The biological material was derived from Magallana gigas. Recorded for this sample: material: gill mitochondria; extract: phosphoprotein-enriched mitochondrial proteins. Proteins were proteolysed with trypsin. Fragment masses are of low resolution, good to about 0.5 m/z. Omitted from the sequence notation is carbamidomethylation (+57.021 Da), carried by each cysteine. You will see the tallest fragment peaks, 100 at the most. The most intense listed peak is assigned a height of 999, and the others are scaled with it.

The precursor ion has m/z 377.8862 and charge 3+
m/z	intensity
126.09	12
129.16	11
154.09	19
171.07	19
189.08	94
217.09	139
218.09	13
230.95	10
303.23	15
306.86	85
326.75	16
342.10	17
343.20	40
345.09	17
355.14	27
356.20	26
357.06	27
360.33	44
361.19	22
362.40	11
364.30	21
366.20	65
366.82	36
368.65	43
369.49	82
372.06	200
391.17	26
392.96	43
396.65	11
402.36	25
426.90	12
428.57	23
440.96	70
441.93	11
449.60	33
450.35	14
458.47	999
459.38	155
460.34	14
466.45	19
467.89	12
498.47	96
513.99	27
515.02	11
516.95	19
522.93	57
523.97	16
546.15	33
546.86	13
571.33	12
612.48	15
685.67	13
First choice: SEMVTIKPVK (0.98)
Modifications: none | Chemical formula: C50H90N12O15S | Theoretical neutral mass: 1130.6369 Da | Intensity explained: 53%
Fragment annotation: 189.08 is a2, 217.09 is b2, 372.06 is precursor-H2O(3+), 392.96 is y7(2+), 458.47 is y8(2+), 522.93 is y9(2+)